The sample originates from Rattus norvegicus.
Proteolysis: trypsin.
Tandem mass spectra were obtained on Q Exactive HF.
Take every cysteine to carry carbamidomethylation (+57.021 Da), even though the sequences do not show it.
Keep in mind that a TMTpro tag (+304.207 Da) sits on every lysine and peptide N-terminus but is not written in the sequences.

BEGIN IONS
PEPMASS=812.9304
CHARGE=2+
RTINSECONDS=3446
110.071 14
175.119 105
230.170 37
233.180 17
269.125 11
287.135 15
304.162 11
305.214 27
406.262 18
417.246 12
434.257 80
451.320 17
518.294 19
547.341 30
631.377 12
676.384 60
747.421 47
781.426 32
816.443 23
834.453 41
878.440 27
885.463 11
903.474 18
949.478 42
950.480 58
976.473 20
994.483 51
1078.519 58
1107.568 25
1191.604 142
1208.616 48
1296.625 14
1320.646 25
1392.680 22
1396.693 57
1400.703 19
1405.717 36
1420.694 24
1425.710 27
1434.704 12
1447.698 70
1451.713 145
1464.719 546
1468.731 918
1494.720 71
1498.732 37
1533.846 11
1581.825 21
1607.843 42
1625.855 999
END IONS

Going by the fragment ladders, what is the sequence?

A precursor at m/z 812.9304 with charge 2+ means a neutral mass of 1623.846 Da.

y-ion series, C-terminus onward, starting at 19.018 (water plus a proton):
y1 175.119: +156.101 = R
y2 304.162: +129.043 = E
y3 417.246: +113.084 = L/I
y4 518.294: +101.048 = T
y5 631.377: +113.083 = L/I
y7 878.440: +247.063 = a gap, perhaps C(+57.02) + S
y8 949.478: +71.038 = A
y9 1078.519: +129.041 = E
y10 1191.604: +113.085 = L/I
Remainder from the last y ion to MH+: 433.25 = E with the terminal +304.21

Starting from a proton (1.007), the b series reads from the N-terminus:
b1 434.257: +433.250 = E with the terminal +304.21
b2 547.341: +113.084 = L/I
b3 676.384: +129.043 = E
b4 747.421: +71.037 = A
b5 834.453: +87.032 = S
b6 994.483: +160.030 = C(+57.02)
b7 1107.568: +113.085 = L/I
b8 1208.616: +101.048 = T
What is left from the last b ion to MH+ less water: 398.23 = an unassigned stretch

We match the spectrum to EIEASCITIER, calculated mass 1623.846 Da. Telling L from I takes more than these masses.

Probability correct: 99%
Marked peaks: y1 (175.119); y2-NH3 (287.135); y2 (304.162); tag ion (305.214); a1 (406.262); y3 (417.246); b1 (434.257); y4 (518.294); b2 (547.341); y5 (631.377); b3 (676.384); b4 (747.421); b5-H2O (816.443); b5 (834.453); y7 (878.440); y8 (949.478); b6-H2O (976.473); b6 (994.483); y9 (1078.519); b7 (1107.568); y10 (1191.604); b8 (1208.616)